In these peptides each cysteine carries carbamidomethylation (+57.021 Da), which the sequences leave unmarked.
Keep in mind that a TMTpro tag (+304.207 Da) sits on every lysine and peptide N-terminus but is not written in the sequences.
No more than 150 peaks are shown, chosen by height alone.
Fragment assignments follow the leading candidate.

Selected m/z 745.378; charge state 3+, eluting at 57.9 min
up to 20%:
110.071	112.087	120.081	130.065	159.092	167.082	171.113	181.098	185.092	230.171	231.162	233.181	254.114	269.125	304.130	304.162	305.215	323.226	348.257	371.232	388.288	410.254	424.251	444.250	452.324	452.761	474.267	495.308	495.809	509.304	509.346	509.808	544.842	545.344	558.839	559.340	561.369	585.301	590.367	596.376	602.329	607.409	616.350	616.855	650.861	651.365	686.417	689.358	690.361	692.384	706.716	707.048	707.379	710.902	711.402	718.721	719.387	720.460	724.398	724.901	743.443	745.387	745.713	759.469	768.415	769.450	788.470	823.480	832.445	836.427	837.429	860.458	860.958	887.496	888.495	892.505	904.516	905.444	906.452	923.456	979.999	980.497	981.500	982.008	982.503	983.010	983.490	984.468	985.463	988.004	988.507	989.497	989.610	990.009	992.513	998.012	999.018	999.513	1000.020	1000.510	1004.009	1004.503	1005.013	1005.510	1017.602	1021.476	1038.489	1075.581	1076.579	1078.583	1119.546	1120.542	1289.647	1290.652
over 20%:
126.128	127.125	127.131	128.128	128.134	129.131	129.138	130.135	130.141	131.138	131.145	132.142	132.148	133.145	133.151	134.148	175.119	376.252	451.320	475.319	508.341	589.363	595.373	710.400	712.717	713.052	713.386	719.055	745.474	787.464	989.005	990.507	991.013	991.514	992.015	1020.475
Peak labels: imm. R-NH3 112.087 | imm. F 120.081 | reporter 126.128 | reporter 127.125 | reporter 127.131 | reporter 128.128 | reporter 128.134 | reporter 129.131 | reporter 129.138 | reporter 130.135 | reporter 130.141 | reporter 131.138 | reporter 131.145 | reporter 132.142 | reporter 132.148 | reporter 133.145 | reporter 133.151 | reporter 134.148 | y1 175.119 | b1(2+) 231.162 | y2 304.162 | cleaved tag 305.215 | b5(2+) 424.251 | b6-NH3(2+) 444.250 | b6(2+) 452.761 | y4 474.267 | b7(2+) 509.304 | b7(2+) 13C 509.808 | b8(2+) 558.839 | b8(2+) 13C 559.340 | y5-NH3 585.301 | y5 602.329 | b9(2+) 616.350 | b9(2+) 13C 616.855 | b10-H3PO4(2+) 650.861 | b10-H3PO4(2+) 13C 651.365 | y6 689.358 | y6 13C 690.361 | prec-H3PO4(3+) 712.717 | prec-H3PO4(3+) 13C 713.052 | prec-H3PO4(3+) 13C2 713.386 | b11-H3PO4(2+) 724.398 | b11-H3PO4(2+) 13C 724.901 | y7 836.427 | y7 13C 837.429 | b14-H3PO4(2+) 860.458 | b14-H3PO4(2+) 13C 860.958 | b6-NH3 887.496 | b6-NH3 13C 888.495 | b6 904.516 | y8-H3PO4 905.444 | y8-H3PO4 13C 906.452 | a7 989.610 | b7 1017.602 | y9-H3PO4 1020.475 | y9-H3PO4 13C 1021.476 | y10-H3PO4 1119.546 | y10-H3PO4 13C 1120.542 | y12-H3PO4 1289.647 | y12-H3PO4 13C 1290.652
Matches:
1) RVGTEGLVDS(ph)FSQGLER [confident, 99%]
Explained intensity: 57% | Bonds covered: 12 of 16 | Protein: Serine/threonine-protein phosphatase 6 regulatory subunit 2 (PPP6R2, O75170) | Organism: Homo sapiens | Measured neutral mass: 2233.112 Da | Residues the ladder does not order: V2-E5, G14-L15

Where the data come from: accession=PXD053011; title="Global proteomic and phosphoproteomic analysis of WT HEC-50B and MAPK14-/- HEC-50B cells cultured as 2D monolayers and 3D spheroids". In terms of species, the sample is from Homo sapiens. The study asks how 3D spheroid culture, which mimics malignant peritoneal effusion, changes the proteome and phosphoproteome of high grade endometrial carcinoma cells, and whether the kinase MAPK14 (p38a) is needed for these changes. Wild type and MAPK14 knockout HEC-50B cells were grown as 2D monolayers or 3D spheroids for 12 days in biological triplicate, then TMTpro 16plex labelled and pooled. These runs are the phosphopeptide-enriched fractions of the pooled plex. Conditions of this sample: strain: HEC-50B; material: cells; time: 12 days culture; extract: phosphopeptides (Fe-NTA enrichment); mixed conditions: wild type and MAPK14 knockout, 2D monolayer and 3D spheroid; fraction: 4. Protease used: trypsin. Acquisition: HCD on Orbitrap Exploris 480.